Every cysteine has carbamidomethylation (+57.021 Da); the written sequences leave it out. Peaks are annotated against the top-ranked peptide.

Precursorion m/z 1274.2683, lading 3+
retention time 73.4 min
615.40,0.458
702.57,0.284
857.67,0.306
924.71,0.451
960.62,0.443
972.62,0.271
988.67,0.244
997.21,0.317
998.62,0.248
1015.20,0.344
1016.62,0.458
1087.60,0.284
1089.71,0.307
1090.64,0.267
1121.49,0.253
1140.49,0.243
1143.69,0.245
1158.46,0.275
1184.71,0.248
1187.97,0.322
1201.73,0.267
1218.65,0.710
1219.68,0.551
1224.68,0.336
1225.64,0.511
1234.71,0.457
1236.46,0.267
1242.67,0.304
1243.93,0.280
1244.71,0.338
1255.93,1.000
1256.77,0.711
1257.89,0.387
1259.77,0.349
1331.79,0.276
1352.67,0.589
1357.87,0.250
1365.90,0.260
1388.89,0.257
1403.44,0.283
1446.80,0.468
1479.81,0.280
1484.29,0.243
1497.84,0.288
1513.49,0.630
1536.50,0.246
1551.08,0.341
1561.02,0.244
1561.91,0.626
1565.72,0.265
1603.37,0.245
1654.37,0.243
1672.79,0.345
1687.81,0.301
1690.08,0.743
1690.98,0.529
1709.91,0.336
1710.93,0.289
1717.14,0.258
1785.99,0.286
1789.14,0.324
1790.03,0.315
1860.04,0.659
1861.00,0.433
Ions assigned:
1690.08  y14
1218.65  y10
1860.04  y16
1561.91  y13
1219.68  y10+i
1690.98  y14+i
1446.80  y12
1016.62  b9 or b20(2+)
615.40  y5
924.71  b18(2+)
960.62  y8
1861.00  y16+i
1259.77  b12
1224.68  y22(2+)
1709.91  y31(2+)
1789.14  y15
1187.97  b23(2+)
1790.03  y15+i
1089.71  y9
1242.67  b12-NH3
1087.60  b10
702.57  y6
1331.79  y11
1090.64  y9+i
1201.73  y10-NH3
1236.46  b24-H2O(2+)
1184.71  b11-H2O
998.62  b9-H2O
1603.37  b30(2+)
1143.69  y20-H2O(2+)
988.67  a9
1140.49  y31(3+)
Peptide call: EQGSPKYLLAN[Deamidated]GLGSDTDIAVQDDIEEEESLDIVR as its M+1 isotope - 85%; or something unlisted - 15%
Elemental formula: C162H259N41O65; Calculated monoisotopic mass: 3818.8222 Da; Backbone bonds with an ion: 16 of 34; Protein: Ribosome hibernation promotion factor (yvyD, P28368); Position in protein: 101-135; Taxon: Bacillus subtilis

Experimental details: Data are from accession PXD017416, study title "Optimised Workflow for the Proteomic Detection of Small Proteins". Taxonomy: Bacillus subtilis subsp. subtilis str. 168. Conditions of this sample: strain: 168 trp+; material: cells (intracellular proteins); extract: Arg-C digest; method: LTQ Orbitrap Elite, CID. For these spectra the fragmentation method was CID. Low-resolution MS/MS; allow 0.5 m/z on fragment masses.